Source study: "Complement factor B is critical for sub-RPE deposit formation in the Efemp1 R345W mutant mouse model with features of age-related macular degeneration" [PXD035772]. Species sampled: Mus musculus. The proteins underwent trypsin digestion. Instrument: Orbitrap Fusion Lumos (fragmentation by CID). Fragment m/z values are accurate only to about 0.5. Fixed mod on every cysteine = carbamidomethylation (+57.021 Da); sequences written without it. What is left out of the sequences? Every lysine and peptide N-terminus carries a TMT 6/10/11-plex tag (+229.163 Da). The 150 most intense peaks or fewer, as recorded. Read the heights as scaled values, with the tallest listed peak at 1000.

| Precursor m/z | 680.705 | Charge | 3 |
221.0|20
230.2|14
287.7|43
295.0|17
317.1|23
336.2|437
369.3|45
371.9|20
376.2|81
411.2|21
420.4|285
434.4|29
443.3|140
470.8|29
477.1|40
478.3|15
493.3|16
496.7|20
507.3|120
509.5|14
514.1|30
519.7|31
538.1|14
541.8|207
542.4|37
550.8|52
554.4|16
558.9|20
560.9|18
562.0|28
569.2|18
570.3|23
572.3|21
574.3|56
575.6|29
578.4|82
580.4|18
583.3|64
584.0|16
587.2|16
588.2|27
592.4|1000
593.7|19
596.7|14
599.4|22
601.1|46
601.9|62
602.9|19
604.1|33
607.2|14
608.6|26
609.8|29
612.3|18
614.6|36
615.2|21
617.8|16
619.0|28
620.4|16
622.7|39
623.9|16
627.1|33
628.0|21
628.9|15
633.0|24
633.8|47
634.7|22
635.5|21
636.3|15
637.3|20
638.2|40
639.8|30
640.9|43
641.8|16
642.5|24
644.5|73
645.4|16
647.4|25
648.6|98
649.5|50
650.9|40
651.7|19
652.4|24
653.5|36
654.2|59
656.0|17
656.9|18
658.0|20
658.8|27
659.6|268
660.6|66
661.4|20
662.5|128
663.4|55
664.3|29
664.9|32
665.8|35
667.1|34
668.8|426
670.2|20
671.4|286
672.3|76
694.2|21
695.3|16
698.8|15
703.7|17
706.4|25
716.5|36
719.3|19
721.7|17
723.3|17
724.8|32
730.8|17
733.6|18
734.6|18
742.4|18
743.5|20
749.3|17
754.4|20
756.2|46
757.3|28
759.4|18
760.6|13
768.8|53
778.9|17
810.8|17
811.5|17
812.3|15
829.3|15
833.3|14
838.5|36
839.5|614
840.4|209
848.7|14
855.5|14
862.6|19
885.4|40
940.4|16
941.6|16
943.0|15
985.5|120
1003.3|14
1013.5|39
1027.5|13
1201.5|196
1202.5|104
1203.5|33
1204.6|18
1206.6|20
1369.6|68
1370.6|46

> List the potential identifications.
SPPSSAEQSTPAPPTK (prob. 99%)

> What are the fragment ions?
[(376.2, "y_1"), (574.3, "y_3"), (671.4, "y_4"), (336.2, "y_4++"), (839.5, "y_6"), (420.4, "y_6++"), (578.4, "y_9++"), (317.1, "b_1"), (885.4, "b_7"), (443.3, "b_7++"), (1013.5, "b_8"), (507.3, "b_8++"), (550.8, "b_9++"), (1201.5, "b_10"), (1369.6, "b_12"), (541.8, "b_9-H2O++"), (592.4, "b_10-H2O++"), (985.5, "a_8"), (672.3, "y_4 13C"), (840.4, "y_6 13C"), (1202.5, "b_10 13C"), (1370.6, "b_12 13C")]

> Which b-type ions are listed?
b1, b7, b8, b9, b10 and b12.

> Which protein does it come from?
Ladinin-1 (Lad1, P57016), residues 328 to 343.